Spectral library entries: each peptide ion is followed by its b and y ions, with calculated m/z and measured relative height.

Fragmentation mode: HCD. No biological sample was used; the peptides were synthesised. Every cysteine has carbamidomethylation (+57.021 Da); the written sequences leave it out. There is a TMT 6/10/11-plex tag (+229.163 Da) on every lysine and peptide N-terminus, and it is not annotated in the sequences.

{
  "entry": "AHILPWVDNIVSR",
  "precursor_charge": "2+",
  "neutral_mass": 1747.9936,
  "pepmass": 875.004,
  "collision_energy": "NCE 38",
  "mzs": [175.12,262.15,301.21,361.22,438.27,474.29,523.82,551.35,581.33,588.35,638.36,664.43,703.37,744.43,802.44,947.57,988.52,1085.57,1161.66,1198.66,1311.74,1448.80,1574.89],
  "intensities": [21,5,55,4,100,7,3,77,9,73,8,62,6,6,5,3,4,75,5,36,16,9,3],
  "label": ["y1","y2","b1","y3","b2","b6++","b7++","b3","b8++","y5","b9++","b4","y6","b11++","y7","b6","y8","y9","b8","y10","y11","y12","b12"]
}

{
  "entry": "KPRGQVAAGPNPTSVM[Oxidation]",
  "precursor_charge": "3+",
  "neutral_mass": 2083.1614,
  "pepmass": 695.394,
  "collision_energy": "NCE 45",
  "mzs": [166.05,265.12,352.15,420.79,449.31,453.20,513.33,550.25,562.87,587.43,598.39,633.91,662.42,710.94,767.96,816.49,1025.66,1124.73,1195.77,1266.80,1323.83,1534.92],
  "intensities": [100,19,4,4,3,2,8,2,16,22,36,34,83,10,63,2,2,2,3,3,9,3],
  "label": ["y1","y2","y3","b3++","b4++","y4","b5++","y5","b6++","b1","b7++","b8++","b9++","b10++","b11++","b12++","b5","b6","b7","b8","b9","b11"]
}

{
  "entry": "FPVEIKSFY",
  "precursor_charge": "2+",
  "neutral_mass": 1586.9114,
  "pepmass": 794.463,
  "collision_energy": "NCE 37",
  "mzs": [377.24,474.29,573.36,586.88,630.39,702.40,703.93,773.44,815.49,886.52,1015.57,1114.63,1211.69],
  "intensities": [57,4,7,12,8,19,8,24,11,17,21,7,100],
  "label": ["b1","b2","b3","b6++","b7++","b4","b8++","y4","b5","y5","y6","y7","y8"]
}

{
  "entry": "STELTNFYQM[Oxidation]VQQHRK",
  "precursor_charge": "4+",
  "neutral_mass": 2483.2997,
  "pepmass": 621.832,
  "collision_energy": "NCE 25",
  "mzs": [266.69,335.22,376.28,399.25,433.91,463.28,488.26,512.81,537.29,547.29,575.30,586.33,608.98,650.36,660.38,723.38,731.89,761.42,805.43,862.45,875.47,912.97,1022.54,1185.60],
  "intensities": [2,2,13,6,7,17,18,20,20,28,16,72,10,100,39,7,85,27,27,24,53,7,26,4],
  "label": ["y2++","y3++","y1","y4++","y8+++","y5++","y9+++","y6++","y10+++","b3","y11+++","y7++","y12+++","y8++","b4","y15+++","y9++","b5","y10++","y11++","b6","y12++","b7","b8"]
}

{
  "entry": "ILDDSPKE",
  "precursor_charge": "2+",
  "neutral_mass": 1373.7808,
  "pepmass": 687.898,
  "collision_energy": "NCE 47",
  "mzs": [343.25,456.34,505.32,571.37,602.37,686.39,689.40,773.42,804.43,870.48,919.46,1032.54],
  "intensities": [100,25,13,46,59,75,46,11,11,2,4,5],
  "label": ["b1","b2","y2","b3","y3","b4","y4","b5","y5","b6","y6","y7"]
}

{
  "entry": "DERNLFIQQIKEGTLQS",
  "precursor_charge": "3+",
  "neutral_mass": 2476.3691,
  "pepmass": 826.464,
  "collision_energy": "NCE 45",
  "mzs": [106.05,234.11,315.67,345.20,372.70,429.24,474.24,502.77,559.31,623.34,630.34,687.37,743.91,857.47,991.56,1002.58,1004.54,1117.62,1245.68,1360.76],
  "intensities": [19,12,37,100,59,37,27,80,33,62,18,63,13,19,9,6,25,15,19,6],
  "label": ["y1","y2","b3++","b1","b4++","b5++","b2","b6++","b7++","b8++","b3","b9++","b10++","b5","y7","y15++","b6","b7","b8","y10"]
}

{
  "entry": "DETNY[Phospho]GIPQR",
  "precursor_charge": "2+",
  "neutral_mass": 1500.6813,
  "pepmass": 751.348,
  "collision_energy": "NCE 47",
  "mzs": [175.12,303.18,345.20,400.23,474.24,513.31,570.34,575.29,689.33,813.37,932.36,989.38,1028.46,1157.50],
  "intensities": [100,8,83,73,38,6,7,18,45,1,9,10,1,1],
  "label": ["y1","y2","b1","y3","b2","y4","y5","b3","b4","y6","b5","b6","y8","y9"]
}

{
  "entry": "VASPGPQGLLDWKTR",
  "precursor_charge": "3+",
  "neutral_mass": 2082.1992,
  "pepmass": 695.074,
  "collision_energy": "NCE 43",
  "mzs": [175.12,276.17,317.22,329.24,400.28,410.26,467.77,487.31,524.31,580.85,584.36,609.36,633.42,641.38,673.39,721.92,750.43,798.96,819.50,842.47,866.49,877.99,923.51,934.53,955.05,1047.61,1160.70,1217.72,1264.71,1345.78,1499.85],
  "intensities": [43,14,3,83,80,78,4,100,4,2,3,3,5,75,2,12,6,16,36,2,4,1,9,9,2,8,2,7,3,2,2],
  "label": ["y1","y2","y3++","b1","b2","y4++","y5++","b3","y6++","y7++","b4","y8++","y3","b5","y9++","y10++","y11++","y12++","y4","y13++","b7","y14++","b8","y5","b14++","y6","y7","y8","b11","y9","y11"]
}

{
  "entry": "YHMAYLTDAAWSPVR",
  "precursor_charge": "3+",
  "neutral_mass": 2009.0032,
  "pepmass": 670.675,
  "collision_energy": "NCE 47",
  "mzs": [175.12,265.65,331.17,366.69,371.24,393.23,448.22,458.27,530.29,644.35,661.33,715.39,732.37,786.43,895.43,901.45,1002.50],
  "intensities": [19,25,23,22,9,35,1,11,100,9,19,6,17,11,3,4,4],
  "label": ["y1","b2++","b3++","b4++","y3","b1","b5++","y4","b2","y5","b3","y6","b4","y7","b5","y8","y9"]
}